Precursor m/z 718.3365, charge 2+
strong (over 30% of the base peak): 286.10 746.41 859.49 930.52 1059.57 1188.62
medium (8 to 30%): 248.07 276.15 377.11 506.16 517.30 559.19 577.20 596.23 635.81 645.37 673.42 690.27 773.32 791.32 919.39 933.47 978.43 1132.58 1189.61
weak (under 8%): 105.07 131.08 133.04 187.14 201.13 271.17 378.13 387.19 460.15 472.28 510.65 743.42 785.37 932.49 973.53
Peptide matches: {"SC[+57.0215]EEALTQLQEK": "99%"}
Monoisotopic mass: 1434.6661 Da
Precursor error: -5.3 ppm
Protein: Protein NETWORKED 2D like (CEY00_Acc10519, A0A2R6R663)
Position in protein: 255-266
Stretches of unproven order: S1-C2, L9-Q10, E11-K12
Interpreted peaks: {"y10": 1188.62, "y6": 746.41, "y8": 930.52, "y7": 859.49, "y9": 1059.57, "b5": 577.20, "b2": 248.07, "b4": 506.16, "y2": 276.15, "y4": 517.30, "b5-18": 559.19, "b3": 377.11, "b7-18": 773.32, "b8": 919.39, "b6": 690.27, "b7": 791.32, "immonium C(cam)": 133.04, "y3-17": 387.19}

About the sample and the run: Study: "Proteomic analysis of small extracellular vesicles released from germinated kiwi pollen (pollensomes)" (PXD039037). The sample originates from Actinidia chinensis. Recorded for this sample: material: extracellular vesicles from pollen; treatment: germinated pollen; medium: germination medium (10% sucrose, boric acid, calcium nitrate). The digestion used trypsin. Acquisition instrument: TripleTOF 6600.